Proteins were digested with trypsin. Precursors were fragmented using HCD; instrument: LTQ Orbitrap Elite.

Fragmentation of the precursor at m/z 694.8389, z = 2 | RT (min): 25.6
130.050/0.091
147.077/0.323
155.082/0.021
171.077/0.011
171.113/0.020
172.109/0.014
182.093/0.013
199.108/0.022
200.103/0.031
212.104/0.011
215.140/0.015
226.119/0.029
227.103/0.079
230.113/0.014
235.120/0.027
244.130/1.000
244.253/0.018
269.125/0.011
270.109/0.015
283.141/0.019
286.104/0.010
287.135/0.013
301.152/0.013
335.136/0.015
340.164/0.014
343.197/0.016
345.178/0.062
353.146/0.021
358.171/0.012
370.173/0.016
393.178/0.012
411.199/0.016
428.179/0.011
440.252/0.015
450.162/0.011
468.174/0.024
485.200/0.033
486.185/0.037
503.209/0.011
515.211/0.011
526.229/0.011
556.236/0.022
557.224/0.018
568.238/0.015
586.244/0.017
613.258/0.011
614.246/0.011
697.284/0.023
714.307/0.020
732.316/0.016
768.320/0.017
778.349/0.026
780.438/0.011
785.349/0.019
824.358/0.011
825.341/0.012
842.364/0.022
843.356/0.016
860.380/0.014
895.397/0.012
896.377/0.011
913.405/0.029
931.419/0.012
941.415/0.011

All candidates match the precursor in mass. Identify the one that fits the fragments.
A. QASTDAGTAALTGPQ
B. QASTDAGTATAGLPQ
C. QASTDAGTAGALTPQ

Answer: C
b and y ions with a match: 7 for A, 6 for B and 9 for C.

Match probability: 0.99
Peak annotations:
ion	m/z
y(1)	147.077
y(2)	244.130
y(3)	345.178
b(2)	200.103
b(3)	287.135
b(5)	503.209
b(8)	732.316
b(10)	860.380
b(11)	931.419
y(1)-NH3	130.050
y(2)-H2O	226.119
y(2)-NH3	227.103
y(4)-H2O	440.252
b(2)-H2O	182.093
b(3)-H2O	269.125
b(3)-NH3	270.109
b(4)-H2O	370.173
b(5)-H2O	485.200
b(5)-NH3	486.185
b(6)-H2O	556.236
b(6)-NH3	557.224
b(7)-H2O	613.258
b(7)-NH3	614.246
b(8)-H2O	714.307
b(9)-H2O	785.349
b(10)-H2O	842.364
b(10)-NH3	843.356
b(11)-H2O	913.405
a(2)	172.109
internal TP-CO	171.113
internal TP	199.108
internal AGT-H2O	212.104
internal LT	215.140
internal AGT	230.113
internal AGTA	301.152
internal GALT	343.197